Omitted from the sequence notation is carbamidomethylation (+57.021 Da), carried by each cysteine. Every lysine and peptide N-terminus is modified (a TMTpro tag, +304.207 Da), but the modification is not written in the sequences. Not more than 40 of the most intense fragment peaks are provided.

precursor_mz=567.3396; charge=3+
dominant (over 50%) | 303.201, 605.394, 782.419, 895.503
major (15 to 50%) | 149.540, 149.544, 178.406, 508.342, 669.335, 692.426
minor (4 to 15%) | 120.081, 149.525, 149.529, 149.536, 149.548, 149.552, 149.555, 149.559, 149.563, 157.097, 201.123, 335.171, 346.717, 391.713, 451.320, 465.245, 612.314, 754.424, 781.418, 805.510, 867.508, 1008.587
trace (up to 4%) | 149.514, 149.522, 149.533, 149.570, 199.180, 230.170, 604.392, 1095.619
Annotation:
ion	m/z
b4	782.419
y3	605.394
y3²⁺	303.201
b5	895.503
b3	669.335
y2	508.342
y4	692.426
y1	451.320
a4	754.424
b1	465.245
b6	1008.587
y4²⁺	346.717
b2	612.314
immonium F	120.081
y5	805.510
a5	867.508
int. LS	201.123
b7	1095.619
Possible peptides:
#1 CFGLLLSPGK (confident, 99%)
Formula: C66[13C]14H132N14[15N]4O19S
Calculated mass: 1698.9988 Da
Precursor mass error: -1.1 ppm
Share of listed intensity explained: 74%
Cleavages seen: 9 of 9
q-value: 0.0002
Source protein: Rab GTPase-activating protein 1 (RABGAP1, Q9Y3P9)
Protein's organism: Homo sapiens

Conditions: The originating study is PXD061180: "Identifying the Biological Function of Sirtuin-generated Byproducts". Biological source: Homo sapiens. Peptides were generated by digestion with trypsin. The instrument in this experiment was Orbitrap Fusion Lumos; ions were fragmented by HCD.